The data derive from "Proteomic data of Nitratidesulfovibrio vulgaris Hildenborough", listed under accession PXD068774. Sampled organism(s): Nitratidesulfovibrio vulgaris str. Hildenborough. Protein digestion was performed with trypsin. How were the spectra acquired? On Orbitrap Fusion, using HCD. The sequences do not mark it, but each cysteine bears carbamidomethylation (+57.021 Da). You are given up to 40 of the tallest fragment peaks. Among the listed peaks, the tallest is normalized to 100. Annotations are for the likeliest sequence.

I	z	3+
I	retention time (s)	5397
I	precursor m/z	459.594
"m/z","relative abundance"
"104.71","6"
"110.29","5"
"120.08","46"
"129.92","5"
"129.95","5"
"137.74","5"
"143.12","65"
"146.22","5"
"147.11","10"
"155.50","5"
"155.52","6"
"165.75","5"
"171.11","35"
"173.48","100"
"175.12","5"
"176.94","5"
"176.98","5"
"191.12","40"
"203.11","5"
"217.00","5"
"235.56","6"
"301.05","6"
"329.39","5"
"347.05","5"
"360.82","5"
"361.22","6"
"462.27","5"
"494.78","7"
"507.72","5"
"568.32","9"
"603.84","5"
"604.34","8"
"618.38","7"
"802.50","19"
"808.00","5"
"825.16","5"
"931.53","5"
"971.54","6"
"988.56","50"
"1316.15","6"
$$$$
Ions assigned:
- 147.11: y1 +K
- 462.27: y4 +PAF
- 618.38: y5 +R
- 802.50: y7 +AL
- 931.53: y8 +E
- 988.56: y9 +G
- 494.78: y9++
- 568.32: y10++ +F
- 603.84: y11++ +A
- 171.11: b2 +AV
- 971.54: y9-NH3
- 143.12: a2
- 120.08: Imm-F
Proposed peptide: AVAFGEALRPAFK (near certain, 99%)
Chemical formula: C65H101N17O16
Calculated mass: 1375.7612 Da
Cleavages seen: 8 of 12
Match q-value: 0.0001
Organism: Nitratidesulfovibrio vulgaris
Observed mass: 1375.760 Da